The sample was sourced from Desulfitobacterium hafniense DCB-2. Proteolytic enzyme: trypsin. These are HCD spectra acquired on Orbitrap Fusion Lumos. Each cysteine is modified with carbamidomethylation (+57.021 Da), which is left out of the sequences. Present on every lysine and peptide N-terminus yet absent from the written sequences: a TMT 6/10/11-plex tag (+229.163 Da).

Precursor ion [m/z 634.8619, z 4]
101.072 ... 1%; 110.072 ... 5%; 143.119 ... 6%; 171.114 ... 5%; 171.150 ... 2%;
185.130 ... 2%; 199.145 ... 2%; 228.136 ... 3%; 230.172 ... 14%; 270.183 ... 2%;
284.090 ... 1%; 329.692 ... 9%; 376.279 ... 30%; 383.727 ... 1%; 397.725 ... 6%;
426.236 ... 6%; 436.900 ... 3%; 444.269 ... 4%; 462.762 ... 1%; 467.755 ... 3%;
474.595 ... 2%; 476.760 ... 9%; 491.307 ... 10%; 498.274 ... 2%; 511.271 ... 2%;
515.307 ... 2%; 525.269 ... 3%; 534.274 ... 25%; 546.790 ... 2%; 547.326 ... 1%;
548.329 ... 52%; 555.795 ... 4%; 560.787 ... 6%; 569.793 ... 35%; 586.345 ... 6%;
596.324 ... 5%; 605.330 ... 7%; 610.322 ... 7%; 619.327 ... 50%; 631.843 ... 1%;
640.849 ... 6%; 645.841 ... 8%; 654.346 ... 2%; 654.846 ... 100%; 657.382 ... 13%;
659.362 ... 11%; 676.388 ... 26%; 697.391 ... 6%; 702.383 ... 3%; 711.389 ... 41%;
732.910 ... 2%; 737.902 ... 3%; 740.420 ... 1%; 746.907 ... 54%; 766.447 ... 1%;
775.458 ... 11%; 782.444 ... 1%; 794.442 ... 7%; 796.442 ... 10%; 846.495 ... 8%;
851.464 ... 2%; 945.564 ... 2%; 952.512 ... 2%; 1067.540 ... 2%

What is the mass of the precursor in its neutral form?
Evaluating 4 × (m/z − 1.00728) gives 2535.418 Da.

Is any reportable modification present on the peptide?
Yes, this peptide carries deamidation on N9.

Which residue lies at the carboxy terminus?
Residue: lysine (K).

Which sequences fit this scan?
VDAAAHGTN(+0.98)AVAIAVVAVQGDK, 0.99

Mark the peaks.
101.072 imm Q, 110.072 imm H, 143.119 AV-CO internal, 171.114 AV internal, 171.150 VV-CO internal, 185.130 AI internal, 199.145 VV internal, 228.136 VQ internal, 230.172 tag ion, 270.183 AVV internal, 329.692 y4-H2O^2, 376.279 y1, 397.725 b6^2, 426.236 b7^2, 444.269 b2, 467.755 b8-H2O^2, 476.760 b8^2, 491.307 y2, 515.307 b3, 525.269 b9-H2O^2, 534.274 b9^2, 548.329 y3, 560.787 b10-H2O^2, 569.793 b10^2, 586.345 b4, 610.322 b11-H2O^2, 619.327 b11^2, 645.841 b12-H2O^2, 654.846 b12^2, 657.382 b5, 659.362 y4-NH3, 676.388 y4, 702.383 b13-H2O^2, 711.389 b13^2, 737.902 b14-H2O^2, 746.907 b14^2, 766.447 a6, 775.458 y5, 794.442 b6, 796.442 b15^2, 846.495 y6, 851.464 b7, 945.564 y7, 952.512 b8, 1067.540 b9